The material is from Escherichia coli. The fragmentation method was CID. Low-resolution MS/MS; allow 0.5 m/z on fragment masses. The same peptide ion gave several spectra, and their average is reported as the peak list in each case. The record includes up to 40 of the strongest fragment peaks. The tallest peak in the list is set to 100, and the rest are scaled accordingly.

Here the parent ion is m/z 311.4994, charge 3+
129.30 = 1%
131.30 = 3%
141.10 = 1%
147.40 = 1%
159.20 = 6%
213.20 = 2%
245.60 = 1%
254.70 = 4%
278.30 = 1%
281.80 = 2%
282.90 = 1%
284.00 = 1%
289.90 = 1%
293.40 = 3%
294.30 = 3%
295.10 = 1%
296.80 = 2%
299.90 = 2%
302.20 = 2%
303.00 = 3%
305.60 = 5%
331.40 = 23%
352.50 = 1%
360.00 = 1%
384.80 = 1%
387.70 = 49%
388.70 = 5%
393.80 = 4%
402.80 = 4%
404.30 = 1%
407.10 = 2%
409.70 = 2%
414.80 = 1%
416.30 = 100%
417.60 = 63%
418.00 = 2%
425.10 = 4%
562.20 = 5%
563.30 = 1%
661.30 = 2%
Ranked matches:
  TGIVHYDK	99%
PTMs: none | Calculated monoisotopic mass: 931.4763 Da | Bonds covered: 6 of 7 | Source protein: Hydrogenase-2 operon protein HybA (hybA, P0AAJ8)
Peak annotations: 425.10 is y3; 562.20 is y4; 331.40 is y5^2; 387.70 is y6^2; 416.30 is y7^2; 159.20 is b2; 254.70 is b5^2; 393.80 is b7^2; 305.60 is prec-18^3; 563.30 is y4+i